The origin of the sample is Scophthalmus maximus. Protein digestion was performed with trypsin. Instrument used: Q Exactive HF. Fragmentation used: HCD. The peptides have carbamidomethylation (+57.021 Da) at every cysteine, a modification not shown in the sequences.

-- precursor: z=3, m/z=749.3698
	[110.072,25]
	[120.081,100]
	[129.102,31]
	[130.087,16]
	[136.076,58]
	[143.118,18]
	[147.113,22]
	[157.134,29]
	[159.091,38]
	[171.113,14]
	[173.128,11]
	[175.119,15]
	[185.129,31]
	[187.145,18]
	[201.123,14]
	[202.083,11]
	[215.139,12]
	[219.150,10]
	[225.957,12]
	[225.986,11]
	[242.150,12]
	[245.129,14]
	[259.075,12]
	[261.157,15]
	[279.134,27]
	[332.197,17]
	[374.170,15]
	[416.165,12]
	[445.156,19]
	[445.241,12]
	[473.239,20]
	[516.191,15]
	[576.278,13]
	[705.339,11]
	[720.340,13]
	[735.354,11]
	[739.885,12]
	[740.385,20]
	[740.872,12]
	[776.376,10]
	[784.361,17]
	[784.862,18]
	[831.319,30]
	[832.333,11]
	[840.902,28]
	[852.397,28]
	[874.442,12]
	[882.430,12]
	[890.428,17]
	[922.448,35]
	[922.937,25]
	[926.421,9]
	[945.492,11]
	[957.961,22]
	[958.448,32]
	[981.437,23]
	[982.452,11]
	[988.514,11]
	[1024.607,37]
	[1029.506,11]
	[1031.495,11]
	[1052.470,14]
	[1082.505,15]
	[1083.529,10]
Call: LAFAYLEDLQAEFHEQHGK (confident, 99%)
Modifications: none
Chemical formula: C103H148N26O31
Calculated monoisotopic mass: 2245.0804 Da
Share of listed intensity explained: 40%
Bonds covered: 9 of 18
Observed mass: 2245.088 Da
Residues the ladder does not order: L1-A2, E7-Q10, A11-E12, H14-G18
Peak assignments: 110.072 -> immonium H, 120.081 -> immonium F, 129.102 -> y1-18, 130.087 -> y1-17, 136.076 -> immonium Y, 147.113 -> y1, 157.134 -> a2, 185.129 -> b2, 332.197 -> b3, 735.354 -> y6, 784.361 -> y13(2+), 784.862 -> y13(2+) isotope, 840.902 -> y14(2+), 882.430 -> y7, 922.448 -> y15(2+), 957.961 -> y16(2+), 1031.495 -> y17(2+), 1082.505 -> y9